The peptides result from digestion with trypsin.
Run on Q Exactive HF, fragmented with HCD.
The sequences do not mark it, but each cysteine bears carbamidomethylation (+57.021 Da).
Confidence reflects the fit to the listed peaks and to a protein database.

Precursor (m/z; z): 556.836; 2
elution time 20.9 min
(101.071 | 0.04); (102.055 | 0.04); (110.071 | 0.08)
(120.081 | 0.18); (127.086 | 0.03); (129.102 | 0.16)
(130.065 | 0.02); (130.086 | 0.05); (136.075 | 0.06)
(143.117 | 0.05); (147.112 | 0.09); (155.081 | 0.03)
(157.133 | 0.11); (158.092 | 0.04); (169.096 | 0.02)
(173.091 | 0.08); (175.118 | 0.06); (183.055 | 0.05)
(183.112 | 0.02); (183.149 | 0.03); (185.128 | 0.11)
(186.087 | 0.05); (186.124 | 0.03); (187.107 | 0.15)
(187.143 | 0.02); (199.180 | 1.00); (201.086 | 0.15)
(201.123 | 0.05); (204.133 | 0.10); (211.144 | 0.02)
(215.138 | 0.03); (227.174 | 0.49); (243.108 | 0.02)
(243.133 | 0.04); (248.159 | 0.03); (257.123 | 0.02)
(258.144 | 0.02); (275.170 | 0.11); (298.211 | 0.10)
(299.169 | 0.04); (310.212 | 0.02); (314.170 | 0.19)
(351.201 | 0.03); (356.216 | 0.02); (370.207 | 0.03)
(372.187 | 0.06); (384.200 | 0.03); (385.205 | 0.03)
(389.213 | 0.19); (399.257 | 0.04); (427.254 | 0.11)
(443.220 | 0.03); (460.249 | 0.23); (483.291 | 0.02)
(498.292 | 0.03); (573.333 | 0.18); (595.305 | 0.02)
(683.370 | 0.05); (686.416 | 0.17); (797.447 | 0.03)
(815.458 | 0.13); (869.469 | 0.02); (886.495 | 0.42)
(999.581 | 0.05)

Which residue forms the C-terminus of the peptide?
K (lysine).

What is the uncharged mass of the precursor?
The calculation (m/z − 1.00728) × 2 returns 1111.657 Da.

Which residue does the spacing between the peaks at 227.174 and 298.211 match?
The residue mass of alanine (A) is 71.037, which matches the gap of 71.037.

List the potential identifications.
LLAELLANAGK, 99%

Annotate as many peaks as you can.
199.180 -> a2 | 227.174 -> b2 | 886.495 -> y9 | 460.249 -> y5 | 314.170 -> LAE internal | 389.213 -> y4 | 573.333 -> y6 | 686.416 -> y7 | 129.102 -> y1-18 | 201.086 -> AE internal | 187.107 -> y2-17 | 815.458 -> y8 | 185.128 -> LA internal | 275.170 -> y3 | 157.133 -> LA-28 internal | 427.254 -> b4 | 204.133 -> y2 | 298.211 -> b3 | 147.112 -> y1 | 173.091 -> AE-28 internal | 372.187 -> y4-17 | 130.086 -> y1-17 | 999.581 -> y10 | 186.087 -> AN internal | 399.257 -> a4 | 102.055 -> imm(E) | 299.169 -> LAN internal | 158.092 -> AN-28 internal | 243.133 -> EL internal | 443.220 -> y5-17 | 215.138 -> EL-28 internal | 186.124 -> y2-18 | 797.447 -> y8-18 | 370.207 -> LANA internal | 356.216 -> ELL internal | 869.469 -> y9-17 | 243.108 -> NAG internal | 257.123 -> ANA internal | 258.144 -> y3-17

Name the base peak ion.
m/z 199.180 is identified as a2, representing the first 2 residues (LL), charge 1+, minus CO.

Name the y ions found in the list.
y1, y2, y3, y4, y5, y6, y7, y8, y9 and y10.